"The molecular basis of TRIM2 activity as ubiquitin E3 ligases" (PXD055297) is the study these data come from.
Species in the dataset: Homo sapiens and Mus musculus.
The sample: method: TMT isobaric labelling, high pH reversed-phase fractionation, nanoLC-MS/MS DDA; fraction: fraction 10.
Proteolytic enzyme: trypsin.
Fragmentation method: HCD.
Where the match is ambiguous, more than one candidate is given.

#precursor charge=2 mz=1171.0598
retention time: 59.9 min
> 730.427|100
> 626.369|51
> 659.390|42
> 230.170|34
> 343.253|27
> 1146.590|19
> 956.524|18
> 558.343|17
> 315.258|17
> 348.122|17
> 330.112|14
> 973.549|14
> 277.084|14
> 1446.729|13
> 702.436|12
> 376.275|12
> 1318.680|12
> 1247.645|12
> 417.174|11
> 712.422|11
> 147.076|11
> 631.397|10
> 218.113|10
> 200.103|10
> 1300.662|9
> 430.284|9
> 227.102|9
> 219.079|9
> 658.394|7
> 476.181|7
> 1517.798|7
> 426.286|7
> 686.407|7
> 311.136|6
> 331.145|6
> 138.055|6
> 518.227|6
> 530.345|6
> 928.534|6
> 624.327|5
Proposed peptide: [+229.1629]-ISQTAPEW[+3.9949]TAQAMEAQM[+15.9949]AQ
Est. probability: 75%
Runners-up: [+229.1629]-ISQTAPEW[+3.9949]TAQAM[+15.9949]EAQMAQ (10%)
The site of the modification is ambiguous.
Precursor neutral mass: 2340.105 Da
Peak identities under the best match: y1 = 147.076; y2-18 = 200.103; y2 = 218.113; internal M[+15.9949]A = 219.079; internal PE = 227.102; whole tag = 230.170; a1 = 315.258; internal QAM = 331.145; b1 = 343.253; y3-17 = 348.122; internal PEW[+3.9949] = 417.174; b2 = 430.284; y4-17 = 476.181; a3 = 530.345; b3 = 558.343; a4 = 631.397; b4 = 659.390; a5 = 702.436; b5-18 = 712.422; b5 = 730.427; b7 = 956.524; b8 = 1146.590; b9 = 1247.645; b10-18 = 1300.662; b10 = 1318.680; b11 = 1446.729